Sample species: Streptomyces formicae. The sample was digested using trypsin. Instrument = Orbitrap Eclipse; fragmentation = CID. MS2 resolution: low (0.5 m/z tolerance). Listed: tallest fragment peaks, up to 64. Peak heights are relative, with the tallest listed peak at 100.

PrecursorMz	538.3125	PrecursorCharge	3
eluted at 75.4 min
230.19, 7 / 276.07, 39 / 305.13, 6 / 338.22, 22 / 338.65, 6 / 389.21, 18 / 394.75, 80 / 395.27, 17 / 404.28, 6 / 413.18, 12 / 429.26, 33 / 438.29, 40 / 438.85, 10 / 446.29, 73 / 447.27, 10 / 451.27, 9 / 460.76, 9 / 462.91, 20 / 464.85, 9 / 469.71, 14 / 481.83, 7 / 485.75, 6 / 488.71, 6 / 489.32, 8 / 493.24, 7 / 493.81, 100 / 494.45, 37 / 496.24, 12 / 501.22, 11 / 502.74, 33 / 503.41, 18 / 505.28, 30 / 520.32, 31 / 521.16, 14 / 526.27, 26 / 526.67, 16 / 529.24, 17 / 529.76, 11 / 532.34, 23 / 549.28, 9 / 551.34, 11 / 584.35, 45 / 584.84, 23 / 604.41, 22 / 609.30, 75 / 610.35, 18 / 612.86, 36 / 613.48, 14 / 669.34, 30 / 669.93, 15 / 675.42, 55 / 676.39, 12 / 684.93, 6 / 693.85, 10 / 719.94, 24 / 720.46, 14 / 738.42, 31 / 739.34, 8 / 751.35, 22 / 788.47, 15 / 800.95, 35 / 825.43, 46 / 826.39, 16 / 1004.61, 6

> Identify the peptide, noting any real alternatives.
(+304.21)-TVVALSEYGITR, probability 99%

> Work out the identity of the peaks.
{"y2": 276.07, "y3": 389.21, "y4": 446.29, "y5": 609.30, "y5^2+": 305.13, "y6": 738.42, "y7": 825.43, "y7^2+": 413.18, "y8^2+": 469.71, "b4": 675.42, "b5": 788.47, "b6^2+": 438.29, "b7": 1004.61, "b7^2+": 502.74, "b8^2+": 584.35, "b9^2+": 612.86, "b10^2+": 669.34, "b11^2+": 719.94, "y7-H2O^2+": 404.28, "y8-H2O^2+": 460.76, "b7-H2O^2+": 493.81, "b6-H2O^2+ or y4-NH3": 429.26, "b2 or y9^2+": 505.28, "b3 or y11^2+": 604.41, "p-H2O^3+": 532.34, "y4 isotope": 447.27, "y5 isotope": 610.35, "b4 isotope": 676.39, "y6 isotope": 739.34, "y7 isotope": 826.39}

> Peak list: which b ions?
b4, b5, b6, b7, b8, b9, b10 and b11.